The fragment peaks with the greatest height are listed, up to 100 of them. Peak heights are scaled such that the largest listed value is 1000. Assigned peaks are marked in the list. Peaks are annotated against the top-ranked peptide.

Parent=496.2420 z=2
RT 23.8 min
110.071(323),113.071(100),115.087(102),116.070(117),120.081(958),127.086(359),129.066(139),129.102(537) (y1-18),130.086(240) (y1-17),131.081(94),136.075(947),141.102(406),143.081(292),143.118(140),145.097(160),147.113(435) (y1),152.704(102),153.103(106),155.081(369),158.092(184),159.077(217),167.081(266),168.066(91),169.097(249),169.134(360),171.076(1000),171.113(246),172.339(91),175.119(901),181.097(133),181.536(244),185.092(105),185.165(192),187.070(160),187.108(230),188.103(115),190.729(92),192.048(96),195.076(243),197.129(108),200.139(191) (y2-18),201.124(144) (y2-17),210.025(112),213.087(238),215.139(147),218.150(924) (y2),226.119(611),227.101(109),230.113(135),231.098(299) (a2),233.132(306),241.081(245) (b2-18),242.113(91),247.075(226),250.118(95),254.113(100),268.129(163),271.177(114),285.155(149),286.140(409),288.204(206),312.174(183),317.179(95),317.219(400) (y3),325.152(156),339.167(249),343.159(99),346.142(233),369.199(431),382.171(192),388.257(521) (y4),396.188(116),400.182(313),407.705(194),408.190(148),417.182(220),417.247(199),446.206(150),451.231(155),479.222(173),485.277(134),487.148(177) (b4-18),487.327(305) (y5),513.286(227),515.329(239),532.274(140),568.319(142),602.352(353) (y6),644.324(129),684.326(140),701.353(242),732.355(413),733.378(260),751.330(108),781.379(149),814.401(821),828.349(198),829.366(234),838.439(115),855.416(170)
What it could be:
  EEMDVAVAK [99%]
PTMs: none | Calculated monoisotopic mass: 990.4692 Da | Precursor error: +0.3 ppm | Intensity explained: 19% | Cleavages seen: 6 of 8 | Protein match: Bifunctional coenzyme A synthase (Coasy, Q9DBL7) | Residues: 453-461 | Organism: Mus musculus | Precursor neutral mass: 990.469 Da | Order not shown by the fragments: E1-M3

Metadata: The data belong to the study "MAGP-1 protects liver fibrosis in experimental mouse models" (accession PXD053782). Organism of origin: Mus musculus. Cleavage enzyme: trypsin. Spectra from LTQ Orbitrap Elite, fragmentation method HCD.